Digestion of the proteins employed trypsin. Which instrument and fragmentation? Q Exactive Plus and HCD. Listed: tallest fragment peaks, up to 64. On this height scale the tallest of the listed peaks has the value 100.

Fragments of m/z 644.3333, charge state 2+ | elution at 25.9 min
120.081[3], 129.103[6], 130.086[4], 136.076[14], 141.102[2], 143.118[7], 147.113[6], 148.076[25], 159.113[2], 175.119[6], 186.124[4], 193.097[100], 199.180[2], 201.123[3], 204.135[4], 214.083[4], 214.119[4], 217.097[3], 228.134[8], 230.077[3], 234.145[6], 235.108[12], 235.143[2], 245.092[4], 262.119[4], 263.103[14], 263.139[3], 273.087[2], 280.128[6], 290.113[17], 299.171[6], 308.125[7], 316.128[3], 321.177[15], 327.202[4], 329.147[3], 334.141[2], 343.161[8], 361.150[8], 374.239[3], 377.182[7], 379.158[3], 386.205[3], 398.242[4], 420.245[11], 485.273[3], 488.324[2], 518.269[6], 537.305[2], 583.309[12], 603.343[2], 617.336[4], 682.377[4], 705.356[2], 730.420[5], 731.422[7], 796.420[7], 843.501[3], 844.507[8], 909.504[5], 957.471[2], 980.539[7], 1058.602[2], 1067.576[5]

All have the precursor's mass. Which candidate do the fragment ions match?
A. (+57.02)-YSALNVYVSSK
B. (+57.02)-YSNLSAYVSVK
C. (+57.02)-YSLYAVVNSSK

Option A, (+57.02)-YSALNVYVSSK. Matched b and y ions: 13 for A, 4 for B and 6 for C.

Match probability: 85%
Identified fragments: 193.10 -> a1, 290.11 -> b2-H2O, 321.18 -> y3, 136.08 -> imm. Y, 583.31 -> y5, 420.25 -> y4, 228.13 -> internal LN, 361.15 -> b3-H2O, 796.42 -> y7, 980.54 -> y9, 377.18 -> internal NVY, 308.13 -> b2, 234.15 -> y2, 299.17 -> internal ALN, 280.13 -> a2, 147.11 -> y1, 129.10 -> y1-H2O, 909.50 -> y8, 1067.58 -> y10, 398.24 -> internal ALNV, 682.38 -> y6, 214.12 -> internal NV, 327.20 -> internal LNV, 186.12 -> internal NV-CO, 130.09 -> y1-NH3, 386.21 -> internal SALN, 263.14 -> internal VY, 379.16 -> b3, 235.14 -> internal VY-CO, 705.36 -> b6